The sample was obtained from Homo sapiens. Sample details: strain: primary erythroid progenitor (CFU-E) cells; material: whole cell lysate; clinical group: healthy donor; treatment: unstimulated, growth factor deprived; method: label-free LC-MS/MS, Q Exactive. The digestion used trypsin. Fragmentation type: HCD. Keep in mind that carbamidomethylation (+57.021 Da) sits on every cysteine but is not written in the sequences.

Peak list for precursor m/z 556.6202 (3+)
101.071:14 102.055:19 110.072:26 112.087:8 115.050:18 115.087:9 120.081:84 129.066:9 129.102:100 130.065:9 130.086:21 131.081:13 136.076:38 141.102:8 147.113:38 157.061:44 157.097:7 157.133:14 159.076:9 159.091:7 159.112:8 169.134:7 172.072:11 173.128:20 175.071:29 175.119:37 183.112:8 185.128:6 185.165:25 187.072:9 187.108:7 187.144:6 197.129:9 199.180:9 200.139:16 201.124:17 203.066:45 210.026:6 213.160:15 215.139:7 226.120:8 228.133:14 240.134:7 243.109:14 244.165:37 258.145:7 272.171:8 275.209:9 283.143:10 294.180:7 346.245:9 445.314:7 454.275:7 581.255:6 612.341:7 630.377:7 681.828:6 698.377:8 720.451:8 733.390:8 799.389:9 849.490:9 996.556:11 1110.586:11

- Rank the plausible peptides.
  SDAGNLNFEFQVAKK
Assignment confidence: 0.99

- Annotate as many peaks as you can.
  y1-18 (129.102), Imm-F (120.081), b2 (203.066), y1 (147.113), a2 (175.071), y1-17 (130.086), Imm-E (102.055), Imm-Q (101.071), int AGN (243.109), y9 (1110.586), y8 (996.556), y2 (275.209), y7 (849.490), y3 (346.245), y13(2+) (733.390), y6 (720.451), y4 (445.314), y10(2+) (612.341)

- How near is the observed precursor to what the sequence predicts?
  Error in ppm: +4.4 (calculated m/z 556.6178).